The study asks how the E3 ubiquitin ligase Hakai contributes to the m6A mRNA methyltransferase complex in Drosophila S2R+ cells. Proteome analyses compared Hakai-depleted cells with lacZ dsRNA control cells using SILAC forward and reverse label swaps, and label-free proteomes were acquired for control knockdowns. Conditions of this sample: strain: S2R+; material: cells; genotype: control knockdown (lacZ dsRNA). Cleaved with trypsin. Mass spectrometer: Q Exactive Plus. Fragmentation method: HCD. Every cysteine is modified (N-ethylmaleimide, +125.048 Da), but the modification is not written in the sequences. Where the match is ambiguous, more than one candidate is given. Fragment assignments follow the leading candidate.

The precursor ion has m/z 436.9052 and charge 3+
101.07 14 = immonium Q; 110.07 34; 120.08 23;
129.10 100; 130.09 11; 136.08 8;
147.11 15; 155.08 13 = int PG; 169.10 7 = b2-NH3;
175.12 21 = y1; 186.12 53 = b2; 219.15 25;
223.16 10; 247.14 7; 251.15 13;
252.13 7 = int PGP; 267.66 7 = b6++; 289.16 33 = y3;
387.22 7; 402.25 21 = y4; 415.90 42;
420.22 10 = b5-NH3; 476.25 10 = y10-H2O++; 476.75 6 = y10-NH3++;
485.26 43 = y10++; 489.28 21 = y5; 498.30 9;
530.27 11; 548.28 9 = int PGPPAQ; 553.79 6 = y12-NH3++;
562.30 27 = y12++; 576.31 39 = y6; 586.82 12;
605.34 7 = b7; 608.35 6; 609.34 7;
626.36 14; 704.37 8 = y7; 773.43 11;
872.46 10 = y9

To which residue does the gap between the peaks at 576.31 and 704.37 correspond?
Difference 128.06, in line with glutamine (Q) (residue mass 128.06).

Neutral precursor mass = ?
1307.694 Da, i.e. (m/z − 1.00728) × 3.

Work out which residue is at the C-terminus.
Arginine, symbol R.

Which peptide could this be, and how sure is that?
GKPGPPAQSSLGGR (confidence 99%)

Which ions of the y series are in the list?
y1, y3, y4, y5, y6, y7, y9, y10 and y12.

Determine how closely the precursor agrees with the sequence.
m/z (calc) = 436.9055; error = -0.6 ppm.